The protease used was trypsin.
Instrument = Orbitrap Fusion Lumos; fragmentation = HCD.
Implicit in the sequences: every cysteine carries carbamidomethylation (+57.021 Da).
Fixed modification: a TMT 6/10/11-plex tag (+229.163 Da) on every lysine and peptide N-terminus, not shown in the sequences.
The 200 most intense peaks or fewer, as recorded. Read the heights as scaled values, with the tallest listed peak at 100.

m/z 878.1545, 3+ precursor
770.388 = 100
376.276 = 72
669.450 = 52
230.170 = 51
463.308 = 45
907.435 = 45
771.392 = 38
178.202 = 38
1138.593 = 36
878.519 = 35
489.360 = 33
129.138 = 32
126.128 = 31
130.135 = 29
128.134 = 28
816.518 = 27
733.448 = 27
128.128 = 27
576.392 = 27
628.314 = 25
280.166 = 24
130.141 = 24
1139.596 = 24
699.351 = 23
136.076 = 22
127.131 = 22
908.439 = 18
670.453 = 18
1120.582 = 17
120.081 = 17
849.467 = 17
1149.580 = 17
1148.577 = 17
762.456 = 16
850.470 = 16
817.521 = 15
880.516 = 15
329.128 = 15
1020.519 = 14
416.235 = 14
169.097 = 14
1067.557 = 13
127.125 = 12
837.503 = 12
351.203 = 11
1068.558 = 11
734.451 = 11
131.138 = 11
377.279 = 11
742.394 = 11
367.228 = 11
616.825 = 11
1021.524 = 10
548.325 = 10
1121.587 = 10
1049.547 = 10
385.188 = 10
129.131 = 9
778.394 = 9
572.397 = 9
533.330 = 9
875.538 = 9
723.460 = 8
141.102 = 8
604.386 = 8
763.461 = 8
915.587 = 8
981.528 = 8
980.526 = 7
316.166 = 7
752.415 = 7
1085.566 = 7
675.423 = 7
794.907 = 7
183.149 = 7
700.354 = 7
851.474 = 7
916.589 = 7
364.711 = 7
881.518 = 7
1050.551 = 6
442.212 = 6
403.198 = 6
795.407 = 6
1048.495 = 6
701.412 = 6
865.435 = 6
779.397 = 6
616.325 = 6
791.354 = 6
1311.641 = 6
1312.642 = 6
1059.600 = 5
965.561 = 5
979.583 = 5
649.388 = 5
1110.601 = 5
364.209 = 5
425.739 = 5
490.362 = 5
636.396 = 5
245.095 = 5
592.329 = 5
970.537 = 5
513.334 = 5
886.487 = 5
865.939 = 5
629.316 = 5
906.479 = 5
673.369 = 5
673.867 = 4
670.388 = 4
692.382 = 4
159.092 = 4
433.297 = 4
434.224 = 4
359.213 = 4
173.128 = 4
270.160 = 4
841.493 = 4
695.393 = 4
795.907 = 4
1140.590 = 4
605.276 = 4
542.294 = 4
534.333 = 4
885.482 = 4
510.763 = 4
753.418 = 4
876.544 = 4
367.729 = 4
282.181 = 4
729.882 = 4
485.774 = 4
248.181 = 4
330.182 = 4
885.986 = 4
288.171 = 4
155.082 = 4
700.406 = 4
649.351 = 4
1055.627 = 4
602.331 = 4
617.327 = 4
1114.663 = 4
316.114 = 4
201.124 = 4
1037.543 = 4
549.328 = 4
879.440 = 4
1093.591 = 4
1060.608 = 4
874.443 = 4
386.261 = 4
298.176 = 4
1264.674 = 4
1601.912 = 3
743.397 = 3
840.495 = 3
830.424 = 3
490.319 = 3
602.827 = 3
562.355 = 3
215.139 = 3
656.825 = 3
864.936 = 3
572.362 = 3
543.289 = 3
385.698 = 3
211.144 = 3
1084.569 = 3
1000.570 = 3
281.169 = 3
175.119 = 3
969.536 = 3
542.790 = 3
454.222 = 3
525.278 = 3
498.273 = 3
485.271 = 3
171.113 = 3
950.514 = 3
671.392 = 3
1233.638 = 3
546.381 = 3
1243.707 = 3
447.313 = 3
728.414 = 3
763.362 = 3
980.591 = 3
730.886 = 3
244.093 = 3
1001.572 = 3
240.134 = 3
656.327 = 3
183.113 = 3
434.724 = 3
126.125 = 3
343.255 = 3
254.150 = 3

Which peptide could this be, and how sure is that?
- GEPDAAPLSAPAFSLVFPM(ox)LK [high]

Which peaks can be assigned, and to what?
120.081 imm F, 126.125 reporter, 126.128 reporter, 127.125 reporter, 127.131 reporter, 128.128 reporter, 128.134 reporter, 129.131 reporter, 129.138 reporter, 130.135 reporter, 130.141 reporter, 131.138 reporter, 230.170 intact tag, 240.134 AAP internal, 280.166 PLS-18 internal, 281.169 PLS-18 internal iso1, 282.181 APL internal, 298.176 PLS internal, 316.166 PAF internal, 367.228 y4(2+), 367.729 y4(2+) iso1, 376.276 y1, 377.279 y1 iso1, 403.198 PAFS internal, 416.235 b2, 489.360 y2, 490.362 y2 iso1, 572.397 y3-64, 628.314 b4, 629.316 b4 iso1, 636.396 y3, 669.450 y4-64, 670.453 y4-64 iso1, 699.351 b5, 700.354 b5 iso1, 733.448 y4, 734.451 y4 iso1, 742.394 a6, 743.397 a6 iso1, 770.388 b6, 771.392 b6 iso1, 816.518 y5-64, 817.521 y5-64 iso1, 880.516 y5, 881.518 y5 iso1, 915.587 y6-64, 916.589 y6-64 iso1, 979.583 y6, 980.526 b8, 980.591 y6 iso1, 981.528 b8 iso1, 1049.547 b9-18, 1050.551 b9-18 iso1, 1067.557 b9, 1068.558 b9 iso1, 1110.601 a10, 1120.582 b10-18, 1121.587 b10-18 iso1, 1138.593 b10, 1139.596 b10 iso1, 1140.590 b10 iso2

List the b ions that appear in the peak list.
b2, b4, b5, b6, b8, b9 and b10.

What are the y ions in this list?
y1, y2, y3, y4, y5 and y6.